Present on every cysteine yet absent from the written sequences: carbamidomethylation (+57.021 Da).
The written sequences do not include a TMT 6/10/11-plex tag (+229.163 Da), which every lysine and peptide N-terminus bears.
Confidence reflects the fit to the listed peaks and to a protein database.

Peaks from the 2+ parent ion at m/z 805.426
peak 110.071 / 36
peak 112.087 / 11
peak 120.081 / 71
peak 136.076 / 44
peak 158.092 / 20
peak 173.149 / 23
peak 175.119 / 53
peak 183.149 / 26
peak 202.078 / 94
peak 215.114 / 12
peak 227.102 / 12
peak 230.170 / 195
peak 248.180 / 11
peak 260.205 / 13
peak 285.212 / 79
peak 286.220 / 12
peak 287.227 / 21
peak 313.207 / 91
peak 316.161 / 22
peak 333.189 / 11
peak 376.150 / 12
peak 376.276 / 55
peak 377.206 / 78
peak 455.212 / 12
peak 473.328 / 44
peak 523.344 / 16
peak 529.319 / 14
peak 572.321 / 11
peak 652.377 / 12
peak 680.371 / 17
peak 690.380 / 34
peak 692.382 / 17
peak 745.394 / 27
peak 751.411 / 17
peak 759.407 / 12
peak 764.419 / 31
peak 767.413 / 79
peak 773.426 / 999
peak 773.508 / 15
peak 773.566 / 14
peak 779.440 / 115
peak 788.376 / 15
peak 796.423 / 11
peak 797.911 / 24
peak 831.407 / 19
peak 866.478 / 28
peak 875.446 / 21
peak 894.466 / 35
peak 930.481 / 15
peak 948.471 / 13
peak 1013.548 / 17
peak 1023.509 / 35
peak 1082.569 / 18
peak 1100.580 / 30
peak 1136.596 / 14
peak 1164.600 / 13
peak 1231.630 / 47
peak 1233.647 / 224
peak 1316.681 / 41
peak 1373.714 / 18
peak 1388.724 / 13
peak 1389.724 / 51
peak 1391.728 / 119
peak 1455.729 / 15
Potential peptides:
#1 M(+15.99)PIEDVFSITGR - high, 99%
Mods: oxidation on M1; Elemental formula: C68[13C]4H117N16[15N]O22S; Specificity: one end was not made by the enzyme
Peak assignments:
peak 110.071 / 36 "?"
peak 112.087 / 11 "Imm-R-NH3"
peak 120.081 / 71 "Imm-F"
peak 136.076 / 44 "?"
peak 158.092 / 20 "y1-NH3"
peak 173.149 / 23 "?"
peak 175.119 / 53 "y1"
peak 183.149 / 26 "?"
peak 202.078 / 94 "?"
peak 215.114 / 12 "y2-NH3"
peak 227.102 / 12 "?"
peak 230.170 / 195 "whole tag"
peak 248.180 / 11 "?"
peak 260.205 / 13 "?"
peak 285.212 / 79 "?"
peak 286.220 / 12 "?"
peak 287.227 / 21 "?"
peak 313.207 / 91 "?"
peak 316.161 / 22 "y3-NH3"
peak 333.189 / 11 "y3"
peak 376.150 / 12 "?"
peak 376.276 / 55 "?"
peak 377.206 / 78 "b1"
peak 455.212 / 12 "internal PIED"
peak 473.328 / 44 "?"
peak 523.344 / 16 "b3-CH4SO"
peak 529.319 / 14 "?"
peak 572.321 / 11 "?"
peak 652.377 / 12 "?"
peak 680.371 / 17 "y6"
peak 690.380 / 34 "?"
peak 692.382 / 17 "?"
peak 745.394 / 27 "?"
peak 751.411 / 17 "?"
peak 759.407 / 12 "?"
peak 764.419 / 31 "?"
peak 767.413 / 79 "b5-CH4SO"
peak 773.426 / 999 "precursor-CH4SO++"
peak 773.508 / 15 "?"
peak 773.566 / 14 "?"
peak 779.440 / 115 "y7"
peak 788.376 / 15 "?"
peak 796.423 / 11 "precursor-H2O++"
peak 797.911 / 24 "?"
peak 831.407 / 19 "b5"
peak 866.478 / 28 "b6-CH4SO"
peak 875.446 / 21 "?"
peak 894.466 / 35 "y8"
peak 930.481 / 15 "b6"
peak 948.471 / 13 "?"
peak 1013.548 / 17 "b7-CH4SO"
peak 1023.509 / 35 "y9"
peak 1082.569 / 18 "?"
peak 1100.580 / 30 "b8-CH4SO"
peak 1136.596 / 14 "y10"
peak 1164.600 / 13 "?"
peak 1231.630 / 47 "?"
peak 1233.647 / 224 "y11"
peak 1316.681 / 41 "?"
peak 1373.714 / 18 "?"
peak 1388.724 / 13 "?"
peak 1389.724 / 51 "?"
peak 1391.728 / 119 "?"
peak 1455.729 / 15 "?"

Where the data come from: Sample from Chryseobacterium sp. P567. Sample details: strain: WX1; material: cells; time: 24 h; medium: doxycycline degradation medium. The protease here was trypsin. Recorded with HCD fragmentation (instrument: Orbitrap Exploris 480).